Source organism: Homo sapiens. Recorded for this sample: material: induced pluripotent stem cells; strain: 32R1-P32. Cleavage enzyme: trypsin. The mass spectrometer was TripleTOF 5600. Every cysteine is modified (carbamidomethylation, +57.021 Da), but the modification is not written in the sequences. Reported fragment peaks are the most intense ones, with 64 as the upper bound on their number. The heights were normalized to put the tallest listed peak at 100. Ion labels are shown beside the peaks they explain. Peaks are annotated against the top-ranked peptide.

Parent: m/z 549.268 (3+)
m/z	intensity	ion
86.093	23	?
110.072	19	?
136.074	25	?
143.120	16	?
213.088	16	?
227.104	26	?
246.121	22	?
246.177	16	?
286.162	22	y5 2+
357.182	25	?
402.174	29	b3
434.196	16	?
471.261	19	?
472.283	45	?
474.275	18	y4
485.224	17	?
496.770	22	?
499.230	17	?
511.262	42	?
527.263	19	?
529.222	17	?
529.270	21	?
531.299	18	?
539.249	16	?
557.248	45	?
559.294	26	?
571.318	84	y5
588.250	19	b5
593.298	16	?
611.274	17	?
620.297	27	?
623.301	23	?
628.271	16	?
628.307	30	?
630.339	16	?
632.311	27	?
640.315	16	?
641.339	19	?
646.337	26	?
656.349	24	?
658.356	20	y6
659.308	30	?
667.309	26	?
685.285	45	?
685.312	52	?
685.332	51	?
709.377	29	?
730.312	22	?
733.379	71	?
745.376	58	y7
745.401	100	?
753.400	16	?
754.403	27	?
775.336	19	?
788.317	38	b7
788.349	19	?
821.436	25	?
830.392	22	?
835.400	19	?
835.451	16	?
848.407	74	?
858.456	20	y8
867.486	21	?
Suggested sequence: CLQEGAEISSPAVER
Probability correct: 0.99
Lower-ranked matches: n/a
Matched intensity: 17% | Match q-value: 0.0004 | Protein: Zinc phosphodiesterase ELAC protein 2 (ELAC2, Q9BQ52) | Neutral mass: 1644.782 Da | Order not shown by the fragments: C1-Q3, E4-G5, A6-E7, A12-R15